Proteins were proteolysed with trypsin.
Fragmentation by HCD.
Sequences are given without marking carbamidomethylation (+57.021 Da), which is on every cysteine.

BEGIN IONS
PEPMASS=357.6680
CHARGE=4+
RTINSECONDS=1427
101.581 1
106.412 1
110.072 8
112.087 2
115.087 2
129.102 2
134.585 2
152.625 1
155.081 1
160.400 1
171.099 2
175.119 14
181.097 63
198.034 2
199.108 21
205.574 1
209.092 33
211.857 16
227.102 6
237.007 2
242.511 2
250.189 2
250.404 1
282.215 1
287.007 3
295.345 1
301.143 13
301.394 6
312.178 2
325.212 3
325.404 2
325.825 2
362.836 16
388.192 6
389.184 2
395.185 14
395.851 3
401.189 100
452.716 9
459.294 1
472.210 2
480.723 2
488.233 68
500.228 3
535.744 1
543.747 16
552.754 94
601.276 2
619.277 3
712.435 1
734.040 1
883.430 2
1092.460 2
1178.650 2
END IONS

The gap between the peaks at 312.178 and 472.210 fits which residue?
The gap equals 160.032 and corresponds to cysteine (C) with carbamidomethylation, which has a residue mass of 160.031.

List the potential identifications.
{"EPPEAERFCHR": 0.99}

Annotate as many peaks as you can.
y1: 175.119
y2: 312.178
y3: 472.210
y4: 619.277
y5^2: 388.192
y6^2: 452.716
y7^2: 488.233
y7^3: 325.825
y8^2: 552.754
y9^2: 601.276
y9^3: 401.189
y9^4: 301.143
b2: 227.102
y8-H2O^2: 543.747
b2-H2O: 209.092
a2: 199.108
immonium H: 110.072
immonium R-NH3: 112.087
y9^4 M+1: 301.394